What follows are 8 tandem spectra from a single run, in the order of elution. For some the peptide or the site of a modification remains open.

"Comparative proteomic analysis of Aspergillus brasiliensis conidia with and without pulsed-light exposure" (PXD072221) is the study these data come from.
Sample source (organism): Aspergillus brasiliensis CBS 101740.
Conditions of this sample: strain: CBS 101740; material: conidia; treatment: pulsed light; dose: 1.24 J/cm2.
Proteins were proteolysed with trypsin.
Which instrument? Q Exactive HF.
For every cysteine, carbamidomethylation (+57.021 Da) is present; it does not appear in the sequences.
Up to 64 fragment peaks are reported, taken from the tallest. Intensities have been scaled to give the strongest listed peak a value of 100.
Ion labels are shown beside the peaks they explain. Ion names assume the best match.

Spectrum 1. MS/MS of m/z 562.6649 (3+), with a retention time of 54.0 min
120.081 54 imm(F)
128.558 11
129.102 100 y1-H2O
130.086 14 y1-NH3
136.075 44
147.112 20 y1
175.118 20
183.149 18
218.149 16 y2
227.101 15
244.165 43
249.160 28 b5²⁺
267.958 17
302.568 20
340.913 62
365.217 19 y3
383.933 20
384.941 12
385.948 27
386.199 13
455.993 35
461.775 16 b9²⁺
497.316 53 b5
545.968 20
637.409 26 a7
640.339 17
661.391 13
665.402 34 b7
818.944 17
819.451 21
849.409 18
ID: RGLGLPAKEIADVFAK as its M+1 isotope - probable, 90%
Explained intensity: 45% | Bond coverage: 6 of 15 | From protein: 6-phosphogluconate dehydrogenase, decarboxylating (ASPBRDRAFT_70964, A0A1L9V0W5) | Protein's organism: Aspergillus brasiliensis | Precursor neutral mass: 1684.973 Da (M+1 peak) | Order not shown by the fragments: R1-L5, P6-A7, K8-E9, I10-V13

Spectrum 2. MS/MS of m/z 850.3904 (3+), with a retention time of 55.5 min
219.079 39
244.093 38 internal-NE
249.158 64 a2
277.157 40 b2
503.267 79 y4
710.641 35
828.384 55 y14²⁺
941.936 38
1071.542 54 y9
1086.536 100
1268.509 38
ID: YLNEFPEPDEQDPKDLDPQMK as its M+1 isotope - uncertain, 60%; another sequence or form - uncertain, 40%
Precursor neutral mass: 2548.149 Da (M+1 peak)

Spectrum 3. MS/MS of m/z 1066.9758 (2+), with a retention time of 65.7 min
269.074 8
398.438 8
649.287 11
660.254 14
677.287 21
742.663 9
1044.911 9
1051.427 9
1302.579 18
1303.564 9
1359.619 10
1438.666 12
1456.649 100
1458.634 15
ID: none found
Precursor neutral mass: 2131.937 Da

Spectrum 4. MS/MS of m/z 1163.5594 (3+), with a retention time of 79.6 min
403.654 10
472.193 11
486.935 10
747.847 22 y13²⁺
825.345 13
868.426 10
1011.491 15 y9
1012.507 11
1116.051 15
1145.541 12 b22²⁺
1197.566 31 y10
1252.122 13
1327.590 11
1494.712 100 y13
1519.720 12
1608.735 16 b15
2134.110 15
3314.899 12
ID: LVGLGEDHTLENQSDSPSLPAEWNANTAFAFR as its M+2 isotope - uncertain, 60%; another sequence or form - uncertain, 40%
Precursor neutral mass: 3487.656 Da (M+2 peak)

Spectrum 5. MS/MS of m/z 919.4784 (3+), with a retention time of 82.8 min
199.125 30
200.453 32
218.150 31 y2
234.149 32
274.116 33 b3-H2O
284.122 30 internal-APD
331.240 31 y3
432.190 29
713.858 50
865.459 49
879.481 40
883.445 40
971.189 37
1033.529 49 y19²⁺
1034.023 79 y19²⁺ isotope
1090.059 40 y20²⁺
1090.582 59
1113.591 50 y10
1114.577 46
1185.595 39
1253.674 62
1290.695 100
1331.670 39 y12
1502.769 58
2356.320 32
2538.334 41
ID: GSFANVIGSINSYLFAPDDREAVIAK as its M+2 isotope - uncertain, 60%; another sequence or form - uncertain, 40%
Precursor neutral mass: 2755.413 Da (M+2 peak)

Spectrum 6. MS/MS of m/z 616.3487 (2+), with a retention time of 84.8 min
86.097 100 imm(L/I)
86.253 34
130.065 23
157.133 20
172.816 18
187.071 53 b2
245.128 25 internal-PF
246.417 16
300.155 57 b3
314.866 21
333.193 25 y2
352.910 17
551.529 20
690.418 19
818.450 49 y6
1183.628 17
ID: DALLPFIQWK as its M+1 isotope - probable, 85%; another sequence or form - outside chance, 15%
Explained intensity: 60% | Bond coverage: 4 of 9 | From protein: Uncharacterized protein (ASPBRDRAFT_283711, A0A1L9UD82) | Protein's organism: Aspergillus brasiliensis | Precursor neutral mass: 1230.683 Da (M+1 peak) | Order not shown by the fragments: D1-A2, P5-Q8, W9-K10

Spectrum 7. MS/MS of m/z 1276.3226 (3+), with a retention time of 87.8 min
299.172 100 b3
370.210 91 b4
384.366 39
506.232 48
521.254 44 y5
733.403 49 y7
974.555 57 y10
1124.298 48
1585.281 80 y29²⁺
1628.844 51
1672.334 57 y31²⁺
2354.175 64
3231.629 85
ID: ALNALSSPLFEELN(deam)DALTTYDTDKDIGAIVITGSEK as its M+1 isotope - outside chance, 30%; ALNALSSPLFEELNDALTTYDTDKDIGAIVITGSEK as its M+2 isotope - outside chance, 30%; another sequence or form - uncertain, 40%
Precursor neutral mass: 3825.946 Da (M+1 peak)

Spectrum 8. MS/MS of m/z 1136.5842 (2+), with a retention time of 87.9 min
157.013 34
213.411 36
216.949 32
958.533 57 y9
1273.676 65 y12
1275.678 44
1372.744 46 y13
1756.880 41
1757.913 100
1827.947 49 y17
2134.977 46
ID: EVDVAPTWVSEVTAELGAQLR as its M+2 isotope - uncertain, 60%; another sequence or form - uncertain, 40%
Precursor neutral mass: 2271.154 Da (M+2 peak)